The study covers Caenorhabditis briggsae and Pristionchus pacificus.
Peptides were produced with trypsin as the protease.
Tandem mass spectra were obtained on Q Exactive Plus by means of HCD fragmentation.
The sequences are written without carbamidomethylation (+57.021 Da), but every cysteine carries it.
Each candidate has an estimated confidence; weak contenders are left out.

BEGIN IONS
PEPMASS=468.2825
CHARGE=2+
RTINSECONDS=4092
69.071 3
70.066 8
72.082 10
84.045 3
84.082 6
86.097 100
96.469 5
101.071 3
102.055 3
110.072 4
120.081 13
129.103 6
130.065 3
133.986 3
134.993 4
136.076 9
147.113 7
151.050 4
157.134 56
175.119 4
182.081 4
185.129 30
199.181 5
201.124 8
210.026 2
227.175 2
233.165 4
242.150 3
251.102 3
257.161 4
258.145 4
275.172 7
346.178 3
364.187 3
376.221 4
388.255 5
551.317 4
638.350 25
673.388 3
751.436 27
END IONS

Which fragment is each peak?
84.045  Q-NH3 immonium
84.082  K-NH3 immonium
86.097  L/I immonium
101.071  Q immonium
129.103  y1-H2O
136.076  Y immonium
147.113  y1
157.134  a2
185.129  b2
199.181  internal LI-CO
201.124  internal IS
227.175  internal LI
242.150  internal LQ
251.102  internal SY
257.161  y2-H2O
258.145  y2-NH3
275.172  y2
346.178  internal ISY-H2O
364.187  internal ISY
376.221  y6²⁺
388.255  y3
551.317  y4
638.350  y5
751.436  y6

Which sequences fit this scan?
ALISYLQK (prob. 0.99)

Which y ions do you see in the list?
y1, y2, y3, y4, y5 and y6.

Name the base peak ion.
For m/z 86.097, the assignment is L/I immonium: the immonium ion of leucine or isoleucine.